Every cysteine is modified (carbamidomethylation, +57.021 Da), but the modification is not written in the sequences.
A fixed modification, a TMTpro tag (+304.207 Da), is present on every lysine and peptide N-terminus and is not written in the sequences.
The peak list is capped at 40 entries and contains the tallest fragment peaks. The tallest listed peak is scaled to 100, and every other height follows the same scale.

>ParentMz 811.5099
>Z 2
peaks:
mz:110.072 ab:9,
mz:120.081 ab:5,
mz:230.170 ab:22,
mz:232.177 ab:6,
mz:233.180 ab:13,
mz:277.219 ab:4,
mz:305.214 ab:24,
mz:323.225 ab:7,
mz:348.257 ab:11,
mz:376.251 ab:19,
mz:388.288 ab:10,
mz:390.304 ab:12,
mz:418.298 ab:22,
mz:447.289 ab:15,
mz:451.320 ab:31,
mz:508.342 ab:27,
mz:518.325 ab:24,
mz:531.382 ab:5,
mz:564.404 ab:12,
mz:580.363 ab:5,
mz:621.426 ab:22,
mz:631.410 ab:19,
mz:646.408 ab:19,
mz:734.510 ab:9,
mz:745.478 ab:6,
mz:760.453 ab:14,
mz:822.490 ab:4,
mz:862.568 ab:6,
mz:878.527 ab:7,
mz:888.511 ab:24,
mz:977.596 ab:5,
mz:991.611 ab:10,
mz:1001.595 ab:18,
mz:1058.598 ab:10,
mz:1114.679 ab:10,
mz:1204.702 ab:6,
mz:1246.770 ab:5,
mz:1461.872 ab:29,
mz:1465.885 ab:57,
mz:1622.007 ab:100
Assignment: AAAIEQILGK 99%
Chemical formula: C61[13C]14H130N14[15N]4O20
Precursor error: -0.5 ppm
Neutral mass: 1621.005 Da
Residues whose order the peaks leave open: none
Assignments: 451.32 [y1], 508.34 [y2], 621.43 [y3], 734.51 [y4], 862.57 [y5], 991.61 [y6], 1246.77 [y9], 376.25 [b1], 447.29 [b2], 518.33 [b3], 631.41 [b4], 760.45 [b5], 888.51 [b6], 1001.60 [b7], 1114.68 [b8], 348.26 [a1], 1622.01 [precursor], 305.21 [intact tag]

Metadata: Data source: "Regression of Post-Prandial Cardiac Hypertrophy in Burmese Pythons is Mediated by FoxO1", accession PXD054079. This sample is of Python bivittatus origin. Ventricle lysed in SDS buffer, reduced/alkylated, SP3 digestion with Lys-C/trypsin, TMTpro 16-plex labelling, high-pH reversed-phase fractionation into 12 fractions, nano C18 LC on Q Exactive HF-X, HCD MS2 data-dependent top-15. Protease for the digest: trypsin. Measured on Q Exactive HF-X. Note that fragments of known charge are reported as if singly charged.